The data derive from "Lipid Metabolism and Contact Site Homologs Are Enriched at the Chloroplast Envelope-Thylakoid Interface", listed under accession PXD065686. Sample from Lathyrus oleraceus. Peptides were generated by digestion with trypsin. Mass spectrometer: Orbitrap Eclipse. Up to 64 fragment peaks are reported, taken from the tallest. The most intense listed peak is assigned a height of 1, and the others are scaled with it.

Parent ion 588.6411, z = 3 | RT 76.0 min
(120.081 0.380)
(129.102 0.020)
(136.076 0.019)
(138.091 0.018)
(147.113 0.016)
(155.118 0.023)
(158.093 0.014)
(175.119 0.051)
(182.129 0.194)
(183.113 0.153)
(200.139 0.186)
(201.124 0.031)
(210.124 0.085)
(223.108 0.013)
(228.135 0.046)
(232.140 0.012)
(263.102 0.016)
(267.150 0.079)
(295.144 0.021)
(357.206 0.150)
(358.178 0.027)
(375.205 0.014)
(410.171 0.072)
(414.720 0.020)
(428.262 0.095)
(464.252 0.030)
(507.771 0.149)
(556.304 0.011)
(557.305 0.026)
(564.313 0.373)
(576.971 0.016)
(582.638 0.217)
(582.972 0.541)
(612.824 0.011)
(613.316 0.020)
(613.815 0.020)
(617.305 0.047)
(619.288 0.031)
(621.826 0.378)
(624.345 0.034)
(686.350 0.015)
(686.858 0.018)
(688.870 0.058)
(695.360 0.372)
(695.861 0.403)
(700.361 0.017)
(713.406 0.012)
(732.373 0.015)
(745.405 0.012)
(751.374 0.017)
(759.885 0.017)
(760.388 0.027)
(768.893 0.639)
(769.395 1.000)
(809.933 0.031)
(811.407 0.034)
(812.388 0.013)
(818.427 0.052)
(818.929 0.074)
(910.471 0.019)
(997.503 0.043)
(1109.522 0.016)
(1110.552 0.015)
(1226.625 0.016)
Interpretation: QVFFDISVDREPVGR (99%)
Mods: none
Calculated mass: 1762.9002 Da
Mass error: +0.7 ppm
Intensity explained: 82%
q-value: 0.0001
From protein: PPIase cyclophilin-type domain-containing protein (KIW84_041491, A0A9D4XD10)
Location: 99-113
Organism: Pisum sativum
Assigned peaks: 769.40 (y(13)++ iso1) | 768.89 (y(13)++) | 695.86 (y(12)++ iso1) | 120.08 (immonium F) | 621.83 (y(11)++) | 564.31 (y(10)++) | 695.36 (y(12)++) | 582.64 (prec-H2O+++) | 200.14 (a(2)) | 183.11 (internal IS-H2O) | 357.21 (y(6)++) | 507.77 (y(9)++) | 428.26 (y(4)) | 210.12 (b(2)-H2O) | 267.15 (internal FF-CO) | 818.93 (y(14)++ iso1) | 410.17 (internal FFD) | 818.43 (y(14)++) | 175.12 (y(1)) | 228.14 (b(2)) | 997.50 (y(9)-NH3) | 811.41 (y(7)-NH3) | 619.29 (b(5)-H2O) | 201.12 (internal IS) | 464.25 (y(8)++) | 760.39 (y(13)-NH3++) | 358.18 (b(3)-NH3) | 557.31 (y(5)) | 295.14 (internal FF) | 613.82 (y(11)-NH3++ iso1) | 613.32 (y(11)-NH3++) | 414.72 (y(7)++) | 910.47 (y(8)-NH3) | 759.89 (y(13)-H2O++) | 263.10 (internal FD) | 686.35 (y(12)-H2O++) | 732.37 (b(6)-H2O) | 158.09 (y(1)-NH3) | 375.21 (b(3)) | 713.41 (y(6)) | 232.14 (y(2)) | 612.82 (y(11)-H2O++)